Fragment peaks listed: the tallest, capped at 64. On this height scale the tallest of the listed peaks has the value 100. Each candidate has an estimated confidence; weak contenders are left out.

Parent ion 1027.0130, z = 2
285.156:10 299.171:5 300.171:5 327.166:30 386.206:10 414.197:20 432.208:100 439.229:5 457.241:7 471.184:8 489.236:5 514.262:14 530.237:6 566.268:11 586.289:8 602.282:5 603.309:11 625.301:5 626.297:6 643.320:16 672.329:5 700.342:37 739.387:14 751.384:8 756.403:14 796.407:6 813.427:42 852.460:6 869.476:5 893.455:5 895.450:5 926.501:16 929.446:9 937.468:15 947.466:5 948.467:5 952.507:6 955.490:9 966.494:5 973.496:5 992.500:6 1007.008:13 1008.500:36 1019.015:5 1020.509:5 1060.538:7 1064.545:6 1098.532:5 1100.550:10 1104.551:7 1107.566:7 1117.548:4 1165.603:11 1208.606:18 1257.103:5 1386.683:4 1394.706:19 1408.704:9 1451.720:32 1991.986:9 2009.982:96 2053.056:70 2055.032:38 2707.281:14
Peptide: AGAAS[Formyl]M[Oxidation]PKARIYPYDELR
Est. probability: 0.20
Competing matches: [Formyl]-AGAASM[Oxidation]PKARIYPYDELR (0.10)
The peaks do not settle the modification site.
Peak labels (first sequence): 937.468 (y7-H2O), 514.262 (y4-H2O), 955.490 (y7), 1098.532 (b11)

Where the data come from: The sample was sourced from Pseudomonas aeruginosa BWHPSA046. The sample: strain: PAO1; material: total cell lysate; extract: streptavidin enrichment of desthiobiotin-clicked proteins. The proteins had been digested by trypsin. Instrument: Q Exactive Plus. Fragment m/z values are singly charged equivalents where a charge could be assigned, and as recorded otherwise.